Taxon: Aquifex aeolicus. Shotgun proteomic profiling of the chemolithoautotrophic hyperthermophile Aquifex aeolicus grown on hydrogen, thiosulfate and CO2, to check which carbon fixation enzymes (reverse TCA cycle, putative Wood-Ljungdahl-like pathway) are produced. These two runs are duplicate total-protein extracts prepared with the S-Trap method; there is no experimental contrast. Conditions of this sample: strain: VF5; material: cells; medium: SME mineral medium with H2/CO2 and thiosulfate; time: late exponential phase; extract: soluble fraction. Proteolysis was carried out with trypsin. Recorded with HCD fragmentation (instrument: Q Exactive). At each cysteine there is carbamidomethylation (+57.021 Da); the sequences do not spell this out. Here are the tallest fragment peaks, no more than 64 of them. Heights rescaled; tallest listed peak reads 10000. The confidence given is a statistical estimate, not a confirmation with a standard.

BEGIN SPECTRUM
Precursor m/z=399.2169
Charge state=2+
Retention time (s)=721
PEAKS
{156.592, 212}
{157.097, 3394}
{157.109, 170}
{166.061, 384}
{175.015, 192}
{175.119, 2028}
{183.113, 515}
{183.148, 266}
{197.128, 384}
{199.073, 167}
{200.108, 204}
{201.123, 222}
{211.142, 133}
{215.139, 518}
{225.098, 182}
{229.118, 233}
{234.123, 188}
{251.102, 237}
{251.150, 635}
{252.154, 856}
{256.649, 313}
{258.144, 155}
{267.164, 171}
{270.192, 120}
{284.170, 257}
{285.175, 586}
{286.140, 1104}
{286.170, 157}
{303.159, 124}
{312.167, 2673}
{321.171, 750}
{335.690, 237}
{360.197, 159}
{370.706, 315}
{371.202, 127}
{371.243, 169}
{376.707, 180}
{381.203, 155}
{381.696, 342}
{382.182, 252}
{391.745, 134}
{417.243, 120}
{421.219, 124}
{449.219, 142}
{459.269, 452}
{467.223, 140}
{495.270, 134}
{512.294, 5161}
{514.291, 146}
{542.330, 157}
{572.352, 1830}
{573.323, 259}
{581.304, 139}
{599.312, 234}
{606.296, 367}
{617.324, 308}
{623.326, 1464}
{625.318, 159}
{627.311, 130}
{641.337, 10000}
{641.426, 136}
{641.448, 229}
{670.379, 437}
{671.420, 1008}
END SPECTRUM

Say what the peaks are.
m/z 641.337: y5
m/z 512.294: y4
m/z 157.097: b2
m/z 312.167: y5-H2O++
m/z 175.119: y1
m/z 286.140: b3
m/z 321.171: y5++
m/z 183.113: internal-LS-H2O
m/z 370.706: y6++
m/z 256.649: y4++
m/z 382.182: y3-NH3
m/z 229.118: internal-VE
m/z 201.123: internal-LS
m/z 225.098: internal-SH
m/z 157.109: y1-H2O
m/z 258.144: a3
m/z 381.203: y3-H2O
m/z 467.223: internal-ELSH
m/z 495.270: y4-NH3
m/z 303.159: b6-H2O++

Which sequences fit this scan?
#1 GVELSHR | 90%

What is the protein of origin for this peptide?
Small ribosomal subunit protein bS16 (rpsP, O66523), residues 62 to 68.